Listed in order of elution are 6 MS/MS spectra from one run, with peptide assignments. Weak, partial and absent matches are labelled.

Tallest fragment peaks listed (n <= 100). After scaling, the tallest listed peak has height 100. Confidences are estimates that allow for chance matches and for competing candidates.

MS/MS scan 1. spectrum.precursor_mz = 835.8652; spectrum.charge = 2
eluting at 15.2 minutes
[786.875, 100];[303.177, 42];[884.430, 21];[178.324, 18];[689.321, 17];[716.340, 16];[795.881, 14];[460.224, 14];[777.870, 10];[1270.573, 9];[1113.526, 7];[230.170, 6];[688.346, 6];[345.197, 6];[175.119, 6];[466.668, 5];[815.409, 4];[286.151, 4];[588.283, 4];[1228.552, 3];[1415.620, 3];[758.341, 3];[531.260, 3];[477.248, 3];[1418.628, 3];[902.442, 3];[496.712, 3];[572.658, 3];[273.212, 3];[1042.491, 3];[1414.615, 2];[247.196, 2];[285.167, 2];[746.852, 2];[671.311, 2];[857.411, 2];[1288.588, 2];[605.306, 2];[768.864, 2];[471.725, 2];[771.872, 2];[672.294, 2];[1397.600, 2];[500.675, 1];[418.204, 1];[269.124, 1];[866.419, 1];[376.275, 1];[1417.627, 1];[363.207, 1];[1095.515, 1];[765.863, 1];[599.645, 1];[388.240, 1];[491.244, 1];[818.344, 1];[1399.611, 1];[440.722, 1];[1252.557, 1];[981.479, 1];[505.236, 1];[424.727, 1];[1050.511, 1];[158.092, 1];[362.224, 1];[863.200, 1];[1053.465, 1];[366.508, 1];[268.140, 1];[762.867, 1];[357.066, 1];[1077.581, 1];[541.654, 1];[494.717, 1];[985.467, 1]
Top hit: (+229.16)-DDAGQVS(+79.97)PSSDQR
Probability correct: 0.99
Theoretical neutral mass: 1669.7148 Da; Precursor error: +0.6 ppm; Taxon: Mus musculus
Fragment annotation: {"158.092": "y1-NH3", "175.119": "y1", "230.170": "intact tag", "285.167": "y2-H2O", "286.151": "y2-NH3", "303.177": "y2", "345.197": "b1", "418.204": "y3", "460.224": "b2", "505.236": "y4", "531.260": "b3", "588.283": "b4", "671.311": "y6-H2O", "672.294": "y6-NH3", "688.346": "a5", "689.321": "y6", "716.340": "b5", "758.341": "y7-H3PO4", "786.875": "prec-H3PO4++", "815.409": "b6", "857.411": "y8-H3PO4", "884.430": "b7-H3PO4", "981.479": "b8-H3PO4", "985.467": "y9-H3PO4", "1042.491": "y10-H3PO4", "1113.526": "y11-H3PO4", "1228.552": "y12-H3PO4", "1270.573": "b11-H3PO4"}

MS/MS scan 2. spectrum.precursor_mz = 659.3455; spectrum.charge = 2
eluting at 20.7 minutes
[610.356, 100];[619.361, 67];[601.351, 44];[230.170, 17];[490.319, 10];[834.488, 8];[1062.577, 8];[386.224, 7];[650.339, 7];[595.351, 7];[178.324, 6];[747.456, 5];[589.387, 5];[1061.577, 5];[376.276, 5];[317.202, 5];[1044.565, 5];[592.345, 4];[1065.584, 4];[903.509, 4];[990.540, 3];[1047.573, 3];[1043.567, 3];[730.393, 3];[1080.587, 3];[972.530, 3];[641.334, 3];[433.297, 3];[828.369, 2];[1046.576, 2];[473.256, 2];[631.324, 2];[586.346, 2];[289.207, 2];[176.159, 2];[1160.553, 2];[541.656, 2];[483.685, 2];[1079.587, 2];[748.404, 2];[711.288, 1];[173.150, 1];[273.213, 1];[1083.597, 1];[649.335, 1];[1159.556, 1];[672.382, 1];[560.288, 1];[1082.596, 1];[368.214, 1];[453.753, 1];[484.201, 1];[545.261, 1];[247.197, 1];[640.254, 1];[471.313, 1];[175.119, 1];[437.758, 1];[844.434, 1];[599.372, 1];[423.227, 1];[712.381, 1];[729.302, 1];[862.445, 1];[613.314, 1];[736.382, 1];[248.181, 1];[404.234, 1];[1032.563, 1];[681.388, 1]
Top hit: (+229.16)-SS(+79.97)SSAVGGK(+229.16)
Probability correct: 0.95
Theoretical neutral mass: 1316.6743 Da; Precursor error: +1.6 ppm; Taxon: Mus musculus
Fragment annotation: {"230.170": "intact tag", "289.207": "a1", "317.202": "b1", "376.276": "y1", "386.224": "b2-H3PO4", "433.297": "y2", "473.256": "b3-H3PO4", "484.201": "b2", "490.319": "y3", "560.288": "b4-H3PO4", "589.387": "y4", "610.356": "prec-H3PO4++", "631.324": "b5-H3PO4", "640.254": "b4-H2O", "650.339": "prec-H2O++", "711.288": "b5-H2O", "729.302": "b5", "730.393": "b6-H3PO4", "747.456": "y6", "828.369": "b6", "834.488": "y7", "844.434": "b8-H3PO4", "903.509": "y8-H3PO4"}

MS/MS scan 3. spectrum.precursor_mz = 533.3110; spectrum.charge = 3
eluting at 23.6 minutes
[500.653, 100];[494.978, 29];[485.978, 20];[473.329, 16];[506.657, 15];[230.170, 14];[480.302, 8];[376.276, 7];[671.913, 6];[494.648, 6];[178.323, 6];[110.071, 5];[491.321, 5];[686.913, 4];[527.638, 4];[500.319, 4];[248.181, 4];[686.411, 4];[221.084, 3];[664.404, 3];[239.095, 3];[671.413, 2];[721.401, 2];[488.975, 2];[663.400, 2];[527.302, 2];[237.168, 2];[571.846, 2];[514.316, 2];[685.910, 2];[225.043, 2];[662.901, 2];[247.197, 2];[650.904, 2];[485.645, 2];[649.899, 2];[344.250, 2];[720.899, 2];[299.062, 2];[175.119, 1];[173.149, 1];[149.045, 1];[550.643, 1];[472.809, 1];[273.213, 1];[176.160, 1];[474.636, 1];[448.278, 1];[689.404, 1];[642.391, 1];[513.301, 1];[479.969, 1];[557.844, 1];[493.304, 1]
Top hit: (+229.16)-RTS(+79.97)TLTRPK(+229.16)
Probability correct: 0.55
Lower-ranked matches: (+229.16)-RT(+79.97)STLTRPK(+229.16) (confidence 0.25); (+229.16)-RTST(+79.97)LTRPK(+229.16) (confidence 0.05)
Too few site-determining ions to place the modification firmly.
Taxon: Mus musculus
Fragment annotation, assuming the first: {"230.170": "intact tag", "237.168": "y2++", "376.276": "y1", "472.809": "y6++", "473.329": "y2", "500.653": "prec-H3PO4+++", "514.316": "b7-H3PO4++", "527.302": "prec-H2O+++", "527.638": "prec-NH3+++", "557.844": "y8-H3PO4++"}

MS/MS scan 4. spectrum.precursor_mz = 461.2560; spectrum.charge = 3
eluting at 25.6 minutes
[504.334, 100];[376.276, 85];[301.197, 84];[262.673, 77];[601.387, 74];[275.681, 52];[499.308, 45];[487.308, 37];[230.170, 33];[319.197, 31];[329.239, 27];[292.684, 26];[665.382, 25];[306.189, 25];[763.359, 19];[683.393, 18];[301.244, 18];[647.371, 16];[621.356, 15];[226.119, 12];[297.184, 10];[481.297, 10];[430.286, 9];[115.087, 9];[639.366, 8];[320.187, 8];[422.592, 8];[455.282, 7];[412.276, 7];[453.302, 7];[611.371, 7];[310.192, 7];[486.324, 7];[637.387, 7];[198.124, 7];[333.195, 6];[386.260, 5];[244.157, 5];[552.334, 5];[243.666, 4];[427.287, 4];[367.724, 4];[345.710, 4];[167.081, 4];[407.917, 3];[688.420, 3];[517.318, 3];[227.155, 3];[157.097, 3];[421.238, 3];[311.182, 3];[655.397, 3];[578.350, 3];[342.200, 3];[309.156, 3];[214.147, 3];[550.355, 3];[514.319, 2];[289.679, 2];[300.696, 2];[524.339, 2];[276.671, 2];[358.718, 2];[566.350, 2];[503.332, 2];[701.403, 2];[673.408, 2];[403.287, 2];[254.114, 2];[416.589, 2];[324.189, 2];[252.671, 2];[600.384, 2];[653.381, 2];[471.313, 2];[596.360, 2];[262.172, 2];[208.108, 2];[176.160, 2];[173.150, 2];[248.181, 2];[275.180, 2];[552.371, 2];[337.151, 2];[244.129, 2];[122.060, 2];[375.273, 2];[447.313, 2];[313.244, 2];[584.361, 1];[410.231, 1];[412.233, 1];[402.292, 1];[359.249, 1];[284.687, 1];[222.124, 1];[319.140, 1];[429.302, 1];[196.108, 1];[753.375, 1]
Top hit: (+229.16)-VTS(+79.97)PSPQK(+229.16)
Probability correct: 0.95
Theoretical neutral mass: 1380.7420 Da; Precursor error: +3.0 ppm; Taxon: Mus musculus
Fragment annotation: {"198.124": "internal PQ-CO", "226.119": "internal PQ", "230.170": "intact tag", "244.157": "y2-NH3++", "252.671": "y2++", "292.684": "y3-NH3++", "301.197": "y3++", "301.244": "a1", "329.239": "b1", "359.249": "y1-NH3", "376.276": "y1", "402.292": "a2", "412.276": "b2-H2O", "430.286": "b2", "486.324": "y2-H2O", "487.308": "y2-NH3", "499.308": "b3-H3PO4", "504.334": "y2", "584.361": "y3-NH3", "596.360": "b4-H3PO4", "601.387": "y3", "683.393": "b5-H3PO4", "688.420": "y4", "763.359": "b5-H2O"}

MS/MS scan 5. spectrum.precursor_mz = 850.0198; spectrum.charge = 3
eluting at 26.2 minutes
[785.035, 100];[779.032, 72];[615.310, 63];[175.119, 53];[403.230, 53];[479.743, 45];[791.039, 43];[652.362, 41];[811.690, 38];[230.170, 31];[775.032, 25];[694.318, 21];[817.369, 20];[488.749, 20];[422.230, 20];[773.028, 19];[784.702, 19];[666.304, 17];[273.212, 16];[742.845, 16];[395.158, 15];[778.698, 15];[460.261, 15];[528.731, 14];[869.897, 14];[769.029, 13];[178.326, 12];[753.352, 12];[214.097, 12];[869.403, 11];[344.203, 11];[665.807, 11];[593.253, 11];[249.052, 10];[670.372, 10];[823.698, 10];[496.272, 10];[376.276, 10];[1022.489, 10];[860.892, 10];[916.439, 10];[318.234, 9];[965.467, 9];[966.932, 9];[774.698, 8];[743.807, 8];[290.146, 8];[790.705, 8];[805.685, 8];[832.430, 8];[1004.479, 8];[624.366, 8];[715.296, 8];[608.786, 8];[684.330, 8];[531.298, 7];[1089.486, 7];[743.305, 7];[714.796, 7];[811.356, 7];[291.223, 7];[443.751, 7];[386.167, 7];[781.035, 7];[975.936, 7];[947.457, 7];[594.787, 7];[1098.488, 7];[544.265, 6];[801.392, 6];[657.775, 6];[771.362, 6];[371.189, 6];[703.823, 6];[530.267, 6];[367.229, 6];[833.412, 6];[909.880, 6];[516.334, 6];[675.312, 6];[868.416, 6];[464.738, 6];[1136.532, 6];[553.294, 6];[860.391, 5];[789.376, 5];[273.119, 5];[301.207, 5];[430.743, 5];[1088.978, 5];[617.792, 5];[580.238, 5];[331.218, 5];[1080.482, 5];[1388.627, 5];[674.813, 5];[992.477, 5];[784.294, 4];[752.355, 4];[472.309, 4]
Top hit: (+229.16)-TEARSS(+79.97)DEENGPPSS(+79.97)PDLDR
Probability correct: 0.65
Lower-ranked matches: (+229.16)-TEARS(+79.97)SDEENGPPSS(+79.97)PDLDR (confidence 0.30)
Too few site-determining ions to place the modification firmly.
Taxon: Mus musculus
Fragment annotation, assuming the first: {"175.119": "y1", "230.170": "intact tag", "273.119": "y2-NH3", "290.146": "y2", "331.218": "b1", "344.203": "b4++", "403.230": "y3", "422.230": "b6-H3PO4++", "460.261": "b2", "479.743": "b7-H3PO4++", "528.731": "b7++", "531.298": "b3", "544.265": "b8-H3PO4++", "593.253": "b8++", "608.786": "b9-H3PO4++", "615.310": "y5", "657.775": "b9++", "665.807": "b10-H3PO4++", "666.304": "b10-H3PO4++ iso1", "670.372": "b4-NH3", "684.330": "y6-H3PO4", "694.318": "b11-H3PO4++", "714.796": "b10++", "715.296": "b10++ iso1", "742.845": "b12-H3PO4++", "743.305": "b11++", "743.807": "b11++ iso1", "771.362": "y7-H3PO4", "868.416": "y8-H3PO4", "965.467": "y9-H3PO4", "1022.489": "y10-H3PO4", "1136.532": "y11-H3PO4"}

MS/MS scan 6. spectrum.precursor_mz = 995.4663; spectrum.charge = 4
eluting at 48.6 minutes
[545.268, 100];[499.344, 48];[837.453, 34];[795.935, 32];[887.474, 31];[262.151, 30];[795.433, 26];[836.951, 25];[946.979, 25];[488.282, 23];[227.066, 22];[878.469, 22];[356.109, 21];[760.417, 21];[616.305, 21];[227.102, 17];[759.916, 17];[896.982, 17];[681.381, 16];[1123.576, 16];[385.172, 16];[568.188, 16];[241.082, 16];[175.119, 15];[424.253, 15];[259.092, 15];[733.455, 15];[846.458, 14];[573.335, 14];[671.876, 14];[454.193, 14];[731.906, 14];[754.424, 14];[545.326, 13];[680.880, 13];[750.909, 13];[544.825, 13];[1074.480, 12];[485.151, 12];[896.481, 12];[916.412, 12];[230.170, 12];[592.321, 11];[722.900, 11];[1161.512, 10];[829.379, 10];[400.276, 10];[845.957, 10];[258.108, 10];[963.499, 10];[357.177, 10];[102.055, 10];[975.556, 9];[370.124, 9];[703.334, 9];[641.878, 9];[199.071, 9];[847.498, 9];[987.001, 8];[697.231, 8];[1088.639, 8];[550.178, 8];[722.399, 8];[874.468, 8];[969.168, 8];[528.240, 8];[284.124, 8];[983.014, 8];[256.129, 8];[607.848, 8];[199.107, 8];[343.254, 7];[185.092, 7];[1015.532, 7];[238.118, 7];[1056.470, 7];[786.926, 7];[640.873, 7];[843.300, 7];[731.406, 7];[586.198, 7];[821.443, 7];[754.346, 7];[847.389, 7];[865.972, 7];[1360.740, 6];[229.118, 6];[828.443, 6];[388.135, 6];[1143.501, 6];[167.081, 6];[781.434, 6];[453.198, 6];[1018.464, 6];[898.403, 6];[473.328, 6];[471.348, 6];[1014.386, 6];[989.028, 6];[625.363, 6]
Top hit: (+229.16)-LGVPHNQLGSQTGATTPSAESLGSEASGTS(+79.97)GSSAPGESR
Probability correct: 0.60
Lower-ranked matches: (+229.16)-LGVPHNQLGSQTGATTPSAESLGSEASGTSGS(+79.97)SAPGESR (confidence 0.35)
Too few site-determining ions to place the modification firmly.
Taxon: Mus musculus
Fragment annotation, assuming the first: {"102.055": "imm. E", "167.081": "internal PS-H2O", "175.119": "y1", "185.092": "internal PS", "199.107": "internal TP", "230.170": "intact tag", "238.118": "internal PSA-H2O", "256.129": "internal PSA", "262.151": "y2", "284.124": "internal PGE", "343.254": "b1", "357.177": "internal TPSA", "385.172": "internal PSAE", "400.276": "b2", "424.253": "b6++", "471.348": "a3", "488.282": "b7++", "499.344": "b3", "528.240": "y5-NH3", "544.825": "b8++", "545.268": "y5", "545.326": "b8++ iso1", "573.335": "b9++", "607.848": "b10-H2O++", "616.305": "y6", "671.876": "b11-H2O++", "680.880": "b11++", "681.381": "b11++ iso1", "703.334": "y7", "722.399": "b12-H2O++", "722.900": "b12-H2O++ iso1", "731.406": "b12++", "733.455": "b5", "750.909": "b13-H2O++", "759.916": "b13++", "760.417": "b13++ iso1", "786.926": "b14-NH3++", "795.433": "b14++", "795.935": "b14++ iso1", "829.379": "y9-H2O", "836.951": "b15-H2O++", "837.453": "b15-H2O++ iso1", "845.957": "b15++", "846.458": "b15++ iso1", "847.389": "y9", "847.498": "b6", "887.474": "b16-H2O++", "896.481": "b16++", "896.982": "b16++ iso1", "916.412": "y10-H3PO4", "975.556": "b7", "1014.386": "y10", "1015.532": "b19-NH3++", "1074.480": "y12-H3PO4", "1088.639": "b8", "1161.512": "y13-H3PO4"}

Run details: The sample is from Mus musculus. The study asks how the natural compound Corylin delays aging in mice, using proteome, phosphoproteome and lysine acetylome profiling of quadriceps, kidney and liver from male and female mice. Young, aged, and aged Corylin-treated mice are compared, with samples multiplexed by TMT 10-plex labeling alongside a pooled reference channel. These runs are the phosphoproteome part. Experimental condition: strain: C57BL/6J; material: quadriceps muscle; extract: TiO2 phosphopeptide enrichment (acetyl-lysine flow-through); sex: male; mixed groups: young, aged, aged + Corylin, pooled reference. The sample was digested using trypsin. Instrument used: Orbitrap Fusion Lumos.